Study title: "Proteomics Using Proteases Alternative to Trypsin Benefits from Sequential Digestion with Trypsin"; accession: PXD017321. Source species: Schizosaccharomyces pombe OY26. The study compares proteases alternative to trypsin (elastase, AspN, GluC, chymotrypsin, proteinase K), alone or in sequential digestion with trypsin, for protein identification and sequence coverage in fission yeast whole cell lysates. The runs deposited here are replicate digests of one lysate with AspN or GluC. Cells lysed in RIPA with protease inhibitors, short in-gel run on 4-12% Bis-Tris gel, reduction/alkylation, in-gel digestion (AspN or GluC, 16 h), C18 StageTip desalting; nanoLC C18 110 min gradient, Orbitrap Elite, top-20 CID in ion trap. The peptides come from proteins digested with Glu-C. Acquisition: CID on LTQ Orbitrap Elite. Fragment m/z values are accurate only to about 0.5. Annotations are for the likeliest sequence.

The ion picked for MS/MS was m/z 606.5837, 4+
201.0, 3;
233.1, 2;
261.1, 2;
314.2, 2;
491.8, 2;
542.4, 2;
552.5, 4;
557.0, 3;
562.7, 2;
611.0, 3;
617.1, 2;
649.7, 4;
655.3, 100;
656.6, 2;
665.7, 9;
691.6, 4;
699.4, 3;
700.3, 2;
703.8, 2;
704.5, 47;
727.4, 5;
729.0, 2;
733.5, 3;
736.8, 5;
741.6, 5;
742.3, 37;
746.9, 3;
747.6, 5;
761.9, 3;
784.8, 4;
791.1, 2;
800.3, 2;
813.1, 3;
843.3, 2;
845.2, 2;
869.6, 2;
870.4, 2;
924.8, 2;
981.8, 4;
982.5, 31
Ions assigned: y16+++ (655.3) | y17+++ (704.5) | y11++ (665.7) | y6-H2O (727.4) | y9++ (552.5) | b2 (201.0) | y12++ (746.9) | b13++ (761.9) | y14++ (869.6) | b7 (800.3) | b3 (314.2)
Proposed peptides: {"TVIFPQNMYLITTRQQVKKD": "90%"}
Mods: none | Molecular formula: C109H179N29O31S | Theoretical neutral mass: 2422.3043 Da | Mass error: +0.6 ppm | Matched intensity: 56% | Bonds covered: 9 of 19 | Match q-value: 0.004 | Protein match: Triosephosphate isomerase (tpi1, P07669) | Organism: Schizosaccharomyces pombe | Observed mass: 2422.306 Da | Specificity: one end was not made by the enzyme | Order taken from the database: T1-V2, P5-Q6, R14-D20